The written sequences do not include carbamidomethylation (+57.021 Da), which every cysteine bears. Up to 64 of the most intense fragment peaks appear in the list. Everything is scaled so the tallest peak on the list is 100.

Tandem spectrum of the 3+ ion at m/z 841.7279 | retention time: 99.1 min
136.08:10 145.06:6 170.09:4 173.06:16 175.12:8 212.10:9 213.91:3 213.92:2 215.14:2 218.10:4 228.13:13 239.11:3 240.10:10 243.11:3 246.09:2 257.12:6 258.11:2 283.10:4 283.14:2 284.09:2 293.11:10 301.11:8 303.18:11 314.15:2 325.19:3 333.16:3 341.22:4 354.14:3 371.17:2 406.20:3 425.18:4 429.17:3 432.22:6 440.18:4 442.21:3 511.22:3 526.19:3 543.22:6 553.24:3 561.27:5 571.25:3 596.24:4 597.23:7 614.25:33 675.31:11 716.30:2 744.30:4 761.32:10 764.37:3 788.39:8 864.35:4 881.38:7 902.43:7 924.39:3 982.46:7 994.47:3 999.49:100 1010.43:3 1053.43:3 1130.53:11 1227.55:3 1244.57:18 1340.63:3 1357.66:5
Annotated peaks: 136.08 imm Y; 145.06 a1; 173.06 b1; 175.12 y1; 212.10 internal-PN; 218.10 internal-NM-CO; 228.13 internal-LN; 240.10 internal-EQ-H2O; 243.11 internal-QN; 246.09 internal-NM; 257.12 internal-QQ; 258.11 internal-EQ; 283.10 b2-H2O; 284.09 b2-NH3; 293.11 internal-YE; 301.11 b2; 303.18 y2; 314.15 internal-QNA; 325.19 internal-PNL; 333.16 internal-NAF; 341.22 internal-ILN; 371.17 internal-QQN; 406.20 internal-YEI; 429.17 b3; 432.22 y3; 440.18 internal-FYE; 442.21 internal-QQNA; 511.22 internal-AFYE; 526.19 b4-NH3; 543.22 b4; 561.27 y4; 596.24 b5-H2O; 597.23 b5-NH3; 614.25 b5; 675.31 y5; 744.30 b6-NH3; 761.32 b6; 788.39 y6; 902.43 y7; 924.39 b7; 982.46 y8-NH3; 999.49 y8; 1053.43 b8; 1130.53 y9; 1227.55 y10-NH3; 1244.57 y10; 1340.63 y11-NH3; 1357.66 y11
Peptide candidates:
* [+43.0058]-EQQNAFYEILNMPNLNEEQR, 90%
Formula: C107H163N31O38S | Calculated monoisotopic mass: 2522.1496 Da | Matched intensity: 89% | Cleavages seen: 19 of 19 | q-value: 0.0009 | Organism: Staphylococcus aureus | Order not shown by the fragments: none

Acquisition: Source organism: Homo sapiens. The study tests whether antibody-based enrichment after in situ cross-linking of living cells raises the number of cross-links identified on a target protein and its interactors. Here cell lysates were immunoprecipitated with an antibody against the CCT chaperonin, after no cross-linking, formaldehyde cross-linking or DSS cross-linking. The sample was digested using trypsin. MS/MS on Q Exactive HF, fragmentation by HCD.